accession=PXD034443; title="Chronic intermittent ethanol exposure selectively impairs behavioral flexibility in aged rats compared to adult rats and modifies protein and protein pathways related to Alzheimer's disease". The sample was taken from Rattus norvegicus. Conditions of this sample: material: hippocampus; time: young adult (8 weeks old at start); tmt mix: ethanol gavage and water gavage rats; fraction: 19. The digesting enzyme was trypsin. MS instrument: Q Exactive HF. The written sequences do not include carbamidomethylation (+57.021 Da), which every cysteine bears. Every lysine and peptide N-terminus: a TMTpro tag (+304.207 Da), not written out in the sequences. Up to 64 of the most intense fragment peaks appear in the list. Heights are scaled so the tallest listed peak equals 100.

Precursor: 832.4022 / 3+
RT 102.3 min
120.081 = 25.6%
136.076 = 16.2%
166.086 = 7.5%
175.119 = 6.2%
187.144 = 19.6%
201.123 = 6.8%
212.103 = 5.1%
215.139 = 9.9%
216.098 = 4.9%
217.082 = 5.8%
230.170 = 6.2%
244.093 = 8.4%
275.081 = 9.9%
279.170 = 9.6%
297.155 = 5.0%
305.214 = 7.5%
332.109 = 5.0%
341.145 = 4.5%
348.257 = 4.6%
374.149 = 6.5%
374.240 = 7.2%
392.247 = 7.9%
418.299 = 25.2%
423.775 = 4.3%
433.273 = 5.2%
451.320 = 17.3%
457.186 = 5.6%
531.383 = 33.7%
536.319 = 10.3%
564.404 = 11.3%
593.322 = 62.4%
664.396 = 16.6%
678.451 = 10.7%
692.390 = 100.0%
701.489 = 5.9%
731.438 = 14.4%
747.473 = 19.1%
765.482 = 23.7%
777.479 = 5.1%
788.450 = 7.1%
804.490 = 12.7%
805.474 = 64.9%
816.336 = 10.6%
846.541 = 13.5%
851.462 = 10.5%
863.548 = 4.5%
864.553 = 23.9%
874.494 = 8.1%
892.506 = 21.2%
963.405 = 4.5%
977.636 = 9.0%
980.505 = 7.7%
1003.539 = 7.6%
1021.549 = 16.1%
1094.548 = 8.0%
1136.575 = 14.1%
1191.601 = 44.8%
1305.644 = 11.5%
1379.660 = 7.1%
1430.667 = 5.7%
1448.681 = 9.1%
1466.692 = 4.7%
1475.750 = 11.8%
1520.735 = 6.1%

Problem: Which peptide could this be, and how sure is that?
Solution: SSNVLSEDQDSYLCNVTLF
Probability correct: 95%

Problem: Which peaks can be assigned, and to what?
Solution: 692.390 is b4; 805.474 is b5; 593.322 is b3; 120.081 is Imm-F; 892.506 is b6; 187.144 is TL-CO internal; 664.396 is a4; 136.076 is Imm-Y; 1021.549 is b7; 1136.575 is b8; 275.081 is CN internal; 215.139 is TL internal; 279.170 is y2; 1448.681 is b11-H2O; 244.093 is DQ internal; 874.494 is b6-H2O; 392.247 is b1; 1003.539 is b7-H2O; 166.086 is y1; 305.214 is cleaved tag; 1379.660 is b10; 788.450 is b5-NH3; 201.123 is LS internal; 374.149 is CNV internal; 217.082 is SE internal; 777.479 is a5; 332.109 is SED internal; 216.098 is DQ-CO internal; 1466.692 is b11

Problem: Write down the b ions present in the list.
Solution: b1, b3, b4, b5, b6, b7, b8, b10 and b11.